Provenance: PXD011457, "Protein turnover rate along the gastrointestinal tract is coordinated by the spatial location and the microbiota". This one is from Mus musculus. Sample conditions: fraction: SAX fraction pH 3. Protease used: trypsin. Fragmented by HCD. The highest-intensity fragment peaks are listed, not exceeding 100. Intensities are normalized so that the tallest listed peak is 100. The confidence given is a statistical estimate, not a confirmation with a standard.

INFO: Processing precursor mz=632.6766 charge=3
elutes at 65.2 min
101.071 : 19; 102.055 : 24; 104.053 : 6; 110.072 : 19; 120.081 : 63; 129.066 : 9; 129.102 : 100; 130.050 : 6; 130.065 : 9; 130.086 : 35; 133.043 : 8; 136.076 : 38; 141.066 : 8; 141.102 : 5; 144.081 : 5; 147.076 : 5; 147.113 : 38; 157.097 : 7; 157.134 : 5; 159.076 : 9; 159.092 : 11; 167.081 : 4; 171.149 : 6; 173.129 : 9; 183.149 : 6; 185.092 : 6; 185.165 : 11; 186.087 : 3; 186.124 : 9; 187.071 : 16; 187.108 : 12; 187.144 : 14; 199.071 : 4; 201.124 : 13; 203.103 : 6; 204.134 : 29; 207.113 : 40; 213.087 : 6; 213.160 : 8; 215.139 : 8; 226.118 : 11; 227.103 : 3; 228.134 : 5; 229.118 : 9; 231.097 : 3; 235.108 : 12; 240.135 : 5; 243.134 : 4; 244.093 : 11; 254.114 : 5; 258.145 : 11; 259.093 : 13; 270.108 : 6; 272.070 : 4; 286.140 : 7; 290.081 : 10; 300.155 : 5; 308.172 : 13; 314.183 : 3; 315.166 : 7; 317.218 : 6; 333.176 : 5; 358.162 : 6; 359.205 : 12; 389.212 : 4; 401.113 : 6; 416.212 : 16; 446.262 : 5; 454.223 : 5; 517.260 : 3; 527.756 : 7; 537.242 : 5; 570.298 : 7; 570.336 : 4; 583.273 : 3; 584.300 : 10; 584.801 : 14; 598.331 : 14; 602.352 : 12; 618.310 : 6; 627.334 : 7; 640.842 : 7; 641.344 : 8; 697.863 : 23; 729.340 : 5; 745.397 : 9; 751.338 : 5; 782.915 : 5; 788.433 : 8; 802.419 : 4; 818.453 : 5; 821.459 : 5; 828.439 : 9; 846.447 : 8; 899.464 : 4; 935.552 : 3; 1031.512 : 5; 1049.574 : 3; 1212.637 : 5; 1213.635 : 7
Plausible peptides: {"(+57.02)-IHNDVDRFLINLGQGK": "60%", "IH(+57.02)NDVDRFLINLGQGK": "15%"}
Observed mass: 1895.008 Da
Peak identities for the first candidate: 101.071 is immonium Q; 110.072 is immonium H; 120.081 is immonium F; 129.102 is y1-H2O; 130.086 is y1-NH3; 147.113 is y1; 186.124 is y2-H2O; 187.108 is y2-NH3; 204.134 is y2; 308.172 is b2; 314.183 is y3-H2O; 315.166 is y3-NH3; 389.212 is y4; 454.223 is b7++; 527.756 is b8++; 537.242 is b4; 584.300 is b9++; 584.801 is b9++ iso1; 640.842 is b10++; 641.344 is b10++ iso1; 697.863 is b11++; 745.397 is b12-H2O++; 751.338 is b6; 782.915 is b13++